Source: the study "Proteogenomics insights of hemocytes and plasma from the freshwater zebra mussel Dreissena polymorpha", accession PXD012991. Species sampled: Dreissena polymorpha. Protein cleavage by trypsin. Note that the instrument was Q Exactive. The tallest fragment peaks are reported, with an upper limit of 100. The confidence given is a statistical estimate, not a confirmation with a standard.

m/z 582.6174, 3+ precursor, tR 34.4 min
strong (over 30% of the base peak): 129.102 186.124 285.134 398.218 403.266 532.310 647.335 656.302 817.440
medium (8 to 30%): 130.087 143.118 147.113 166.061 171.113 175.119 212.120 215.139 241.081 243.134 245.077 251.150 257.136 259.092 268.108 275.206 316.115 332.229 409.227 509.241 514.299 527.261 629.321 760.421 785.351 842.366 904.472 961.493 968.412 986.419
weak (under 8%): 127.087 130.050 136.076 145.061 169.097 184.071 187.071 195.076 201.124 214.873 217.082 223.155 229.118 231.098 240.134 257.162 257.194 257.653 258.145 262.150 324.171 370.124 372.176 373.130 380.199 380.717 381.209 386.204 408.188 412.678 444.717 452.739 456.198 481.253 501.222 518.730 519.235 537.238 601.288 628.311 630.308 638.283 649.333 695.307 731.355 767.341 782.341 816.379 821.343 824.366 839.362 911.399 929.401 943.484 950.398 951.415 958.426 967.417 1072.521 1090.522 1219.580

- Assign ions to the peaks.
  147.113 y1 +K
275.206 y2 +K
332.229 y3 +G
403.266 y4 +A
532.310 y5 +E
647.335 y6 +D
324.171 y6^2
760.421 y7 +L
380.717 y7^2
817.440 y8 +G
409.227 y8^2
904.472 y9 +S
452.739 y9^2
961.493 y10 +G
481.253 y10^2
1219.580 y12 +EE
731.355 y14^2 +LE
285.134 b2 +FH
398.218 b3 +L
527.261 b4 +E
656.302 b5 +E
785.351 b6 +E
842.366 b7 +G
929.401 b8 +S
986.419 b9 +G
129.102 y1-H2O
130.087 y1-NH3
514.299 y5-H2O
257.653 y5-H2O^2
258.145 y5-NH3^2
629.321 y6-H2O
630.308 y6-NH3
943.484 y10-H2O
1072.521 y11-H2O
601.288 y12-H2O^2
767.341 b6-H2O
412.678 b7-H2O^2
456.198 b8-H2O^2
968.412 b9-H2O
628.311 a5
958.426 a9
143.118 GL-CO internal
145.061 GS internal
171.113 GL internal
186.124 GK internal
187.071 EG internal
201.124 LD-CO internal
215.139 LE-CO internal
217.082 DE-CO internal
223.155 HL-CO internal
229.118 LD internal
231.098 EE-CO internal
241.081 EE-H2O internal
243.134 LE internal
245.077 DE internal
251.150 HL internal
257.162 AGK internal
259.092 EE internal
316.115 EEG internal
372.176 LEE internal
386.204 EAGK internal
501.222 LEEE internal

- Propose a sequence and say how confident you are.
  FHLEEEGSGLDEAGKK - confident

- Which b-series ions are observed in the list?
  b2, b3, b4, b5, b6, b7, b8 and b9.

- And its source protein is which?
  Phosphoglycerate kinase (DPMN_103136, A0A9D4H9A4), residues 122 to 137.

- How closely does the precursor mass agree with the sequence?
  Error +2.0 ppm vs. calculated m/z 582.6162.

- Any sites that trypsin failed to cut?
  1 missed: after K15.